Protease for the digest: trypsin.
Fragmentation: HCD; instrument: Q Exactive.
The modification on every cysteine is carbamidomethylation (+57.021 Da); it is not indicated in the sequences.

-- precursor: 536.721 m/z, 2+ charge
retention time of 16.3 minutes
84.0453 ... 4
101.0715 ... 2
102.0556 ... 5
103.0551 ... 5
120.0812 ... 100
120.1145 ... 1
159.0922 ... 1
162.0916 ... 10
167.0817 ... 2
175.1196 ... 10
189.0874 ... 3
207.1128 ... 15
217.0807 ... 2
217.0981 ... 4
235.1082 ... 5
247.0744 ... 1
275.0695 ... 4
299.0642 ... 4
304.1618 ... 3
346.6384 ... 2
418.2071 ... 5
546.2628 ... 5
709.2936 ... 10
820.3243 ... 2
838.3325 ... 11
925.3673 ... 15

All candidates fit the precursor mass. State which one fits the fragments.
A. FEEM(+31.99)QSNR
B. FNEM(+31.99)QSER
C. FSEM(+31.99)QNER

Best fit: C
Matched b and y ions per candidate: 2 for A, 3 for B and 8 for C.

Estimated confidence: 90%
Fragment assignments: y1 = 175.1196; y2 = 304.1618; y3 = 418.2071; y4 = 546.2628; y5 = 709.2936; y6 = 838.3325; y7 = 925.3673; b2 = 235.1082; y5-NH3^2+ = 346.6384; y6-H2O = 820.3243; b2-H2O = 217.0981; a2 = 207.1128; internal SE-CO = 189.0874; internal SE = 217.0807; imm E-H2O = 84.0453; imm Q = 101.0715; imm E = 102.0556; imm F = 120.0812